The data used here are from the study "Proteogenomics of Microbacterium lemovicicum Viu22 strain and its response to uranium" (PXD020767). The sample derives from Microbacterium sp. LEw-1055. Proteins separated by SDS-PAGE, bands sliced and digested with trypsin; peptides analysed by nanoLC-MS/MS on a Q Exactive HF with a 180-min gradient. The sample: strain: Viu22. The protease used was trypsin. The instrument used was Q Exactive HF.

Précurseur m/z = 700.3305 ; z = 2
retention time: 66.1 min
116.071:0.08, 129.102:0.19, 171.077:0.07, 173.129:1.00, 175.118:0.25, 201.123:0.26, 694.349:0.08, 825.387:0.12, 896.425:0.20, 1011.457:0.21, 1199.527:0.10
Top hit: SLSTDAMNEYIR, near certain
Modified residues: none; Calculated mass: 1398.6449 Da; Share of listed intensity explained: 86%; Bond coverage: 6 of 11
Annotated peaks:
mz,ion
173.13,a2
175.12,y1
201.12,b2
694.35,y5
825.39,y6
896.43,y7
1011.46,y8
1199.53,y10